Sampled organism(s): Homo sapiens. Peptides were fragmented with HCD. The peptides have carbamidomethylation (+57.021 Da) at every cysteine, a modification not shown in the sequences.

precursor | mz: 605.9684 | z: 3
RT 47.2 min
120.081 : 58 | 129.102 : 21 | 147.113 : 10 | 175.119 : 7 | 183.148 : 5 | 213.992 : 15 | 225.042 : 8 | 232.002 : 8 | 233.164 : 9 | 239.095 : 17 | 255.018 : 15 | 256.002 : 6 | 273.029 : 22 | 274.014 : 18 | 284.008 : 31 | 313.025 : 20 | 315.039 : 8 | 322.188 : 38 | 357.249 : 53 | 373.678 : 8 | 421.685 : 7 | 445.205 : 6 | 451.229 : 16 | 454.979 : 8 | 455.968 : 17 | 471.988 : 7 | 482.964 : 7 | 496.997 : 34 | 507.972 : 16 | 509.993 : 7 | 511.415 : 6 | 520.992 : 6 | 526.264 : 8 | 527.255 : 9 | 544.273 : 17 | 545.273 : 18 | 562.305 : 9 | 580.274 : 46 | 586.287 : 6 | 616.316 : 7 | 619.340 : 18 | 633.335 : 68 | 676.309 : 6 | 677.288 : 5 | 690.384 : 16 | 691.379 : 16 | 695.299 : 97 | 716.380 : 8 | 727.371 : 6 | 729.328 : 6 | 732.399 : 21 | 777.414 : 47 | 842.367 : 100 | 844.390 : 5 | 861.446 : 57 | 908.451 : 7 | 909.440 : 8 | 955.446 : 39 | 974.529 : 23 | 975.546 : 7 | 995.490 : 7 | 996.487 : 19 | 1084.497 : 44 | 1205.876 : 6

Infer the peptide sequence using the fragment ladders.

The precursor appears at m/z 605.9684 with charge 3+; its neutral mass is 1814.883 Da.

Stepping through the y ions from the C-terminus, beginning from water plus a proton (19.018):
y1 175.119: +156.101 = R
y2 322.188: +147.069 = F
y3 451.229: +129.041 = E
y4 580.274: +129.045 = E
y5 695.299: +115.025 = D
y6 842.367: +147.068 = F
y7 955.446: +113.079 = L/I
y8 1084.497: +129.051 = E
Taking the last y ion from MH+ leaves 731.39 = an unread stretch

b series, N-terminal end first, starting from the mass of a proton (1.007):
b ion 633.335: +632.328 = an unread stretch
b ion 732.399: +99.064 = V
b ion 861.446: +129.047 = E
b ion 974.529: +113.083 = L/I

Sequence with mass gaps: <632.328>VELFDEEFR. L is written for L/I.

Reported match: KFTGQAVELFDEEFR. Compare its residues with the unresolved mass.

632.328 Da is KFTGQA, whose residues add up to 632.328.
The peptide's calculated mass is 1814.884 Da.

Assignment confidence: 99%
Assignments:
175.119: y1
322.188: y2
451.229: y3
580.274: y4
695.299: y5
842.367: y6
421.685: y6^2
955.446: y7
1084.497: y8
633.335: b6
732.399: b7
861.446: b8
974.529: b9
677.288: y5-18
545.273: b5-17
616.316: b6-17
908.451: precursor^2
120.081: imm. F